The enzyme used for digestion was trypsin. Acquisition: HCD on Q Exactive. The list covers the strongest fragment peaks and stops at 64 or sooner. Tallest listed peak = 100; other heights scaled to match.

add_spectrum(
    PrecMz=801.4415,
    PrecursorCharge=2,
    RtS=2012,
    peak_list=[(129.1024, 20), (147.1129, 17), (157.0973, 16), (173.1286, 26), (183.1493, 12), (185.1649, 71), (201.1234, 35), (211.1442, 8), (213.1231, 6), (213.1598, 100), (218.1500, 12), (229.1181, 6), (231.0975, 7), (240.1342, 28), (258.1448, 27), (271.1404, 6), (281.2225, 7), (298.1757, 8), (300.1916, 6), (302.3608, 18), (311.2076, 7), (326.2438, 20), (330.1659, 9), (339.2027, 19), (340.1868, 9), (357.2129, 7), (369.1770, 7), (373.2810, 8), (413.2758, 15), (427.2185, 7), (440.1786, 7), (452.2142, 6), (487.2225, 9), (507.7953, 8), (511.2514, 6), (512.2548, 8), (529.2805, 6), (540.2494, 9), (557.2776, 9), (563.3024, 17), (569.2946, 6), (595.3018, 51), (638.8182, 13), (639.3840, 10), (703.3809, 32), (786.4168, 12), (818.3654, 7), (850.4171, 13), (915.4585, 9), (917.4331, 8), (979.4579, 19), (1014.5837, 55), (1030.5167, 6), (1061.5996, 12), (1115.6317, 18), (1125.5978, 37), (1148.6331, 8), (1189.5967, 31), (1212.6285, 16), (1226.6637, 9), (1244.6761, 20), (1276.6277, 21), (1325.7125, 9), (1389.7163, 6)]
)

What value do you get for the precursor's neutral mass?
1600.868 Da, where the mass equals 2 times (m/z − 1.00728).

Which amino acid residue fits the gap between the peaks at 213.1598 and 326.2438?
The separation is 113.0840, consistent with leucine or isoleucine (L/I) at residue mass 113.0841.

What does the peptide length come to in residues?
Its length is 14 residues.

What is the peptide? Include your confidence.
VIISPLEM(+15.99)PM(+15.99)QLAK - fairly high

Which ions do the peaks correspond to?
129.1024: y1-H2O | 147.1129: y1 | 183.1493: PL-CO internal | 185.1649: a2 | 201.1234: y2-NH3 | 211.1442: PL internal | 213.1598: b2 | 218.1500: y2 | 298.1757: ISP internal | 326.2438: b3 | 340.1868: PLE internal | 413.2758: b4 | 427.2185: SPLE internal | 487.2225: PLEM(+15.99) internal | 557.2776: PM(+15.99)QLA internal | 563.3024: y10-CH4SO++ | 595.3018: y10++ | 638.8182: y11++ | 639.3840: y6-CH4SO | 703.3809: y6 | 786.4168: y7-CH4SO | 850.4171: y7 | 915.4585: y8-CH4SO | 979.4579: y8 | 1125.5978: y10-CH4SO | 1189.5967: y10 | 1212.6285: y11-CH4SO | 1276.6277: y11 | 1325.7125: y12-CH4SO | 1389.7163: y12